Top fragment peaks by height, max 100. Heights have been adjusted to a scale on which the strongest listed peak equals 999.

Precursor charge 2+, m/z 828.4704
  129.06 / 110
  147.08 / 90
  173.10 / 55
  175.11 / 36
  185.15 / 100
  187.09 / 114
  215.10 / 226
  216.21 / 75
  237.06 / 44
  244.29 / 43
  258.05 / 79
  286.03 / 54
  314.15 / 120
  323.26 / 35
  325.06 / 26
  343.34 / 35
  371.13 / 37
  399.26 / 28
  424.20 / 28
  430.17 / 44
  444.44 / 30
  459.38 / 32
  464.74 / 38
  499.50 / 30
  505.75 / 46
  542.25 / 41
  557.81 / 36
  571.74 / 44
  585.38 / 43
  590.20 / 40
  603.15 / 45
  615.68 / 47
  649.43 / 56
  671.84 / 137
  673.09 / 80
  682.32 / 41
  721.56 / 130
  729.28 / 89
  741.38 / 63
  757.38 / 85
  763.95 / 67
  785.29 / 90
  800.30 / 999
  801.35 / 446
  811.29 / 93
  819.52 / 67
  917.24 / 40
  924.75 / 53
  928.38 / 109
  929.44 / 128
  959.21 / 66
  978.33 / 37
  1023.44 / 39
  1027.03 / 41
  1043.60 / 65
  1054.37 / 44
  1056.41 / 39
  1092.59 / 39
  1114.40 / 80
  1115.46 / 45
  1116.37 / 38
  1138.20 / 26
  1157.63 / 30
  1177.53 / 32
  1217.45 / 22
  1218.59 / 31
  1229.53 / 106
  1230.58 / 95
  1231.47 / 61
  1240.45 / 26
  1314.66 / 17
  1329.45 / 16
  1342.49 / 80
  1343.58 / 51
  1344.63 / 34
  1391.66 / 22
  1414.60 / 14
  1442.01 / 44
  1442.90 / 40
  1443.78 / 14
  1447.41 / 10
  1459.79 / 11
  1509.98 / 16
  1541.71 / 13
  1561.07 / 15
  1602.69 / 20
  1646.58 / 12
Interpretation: TLVIDADKPISSQLR
Confidence: 99%
Other possibilities: none close
Modifications: none | Molecular formula: C72H126N20O24 | Theoretical neutral mass: 1654.9254 Da | Precursor mass error: +0.5 ppm | Intensity explained: 51% | Cleavages seen: 10 of 14 | Neutral mass: 1654.926 Da | Stretches of unproven order: T1-L2, P9-I10, Q13-L14
Ions assigned: y1 at 175.11, y5 at 590.20, y7 at 800.30, y8 at 928.38, y8^2 at 464.74, y9 at 1043.60, y10 at 1114.40, y10^2 at 557.81, y11 at 1229.53, y12 at 1342.49, y12^2 at 671.84, y13^2 at 721.56, b2 at 215.10, b3 at 314.15, b5 at 542.25, b12 at 1240.45, a2 at 187.09, a3 at 286.03, y7 13C at 801.35, y10 13C at 1115.46, y11 13C at 1230.58, y12 13C at 1343.58

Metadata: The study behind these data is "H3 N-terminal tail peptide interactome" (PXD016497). Species: Xenopus laevis. Digestion enzyme: trypsin. MS2 spectra: HCD, acquired on Orbitrap Fusion. Fragment m/z values are accurate only to about 0.5.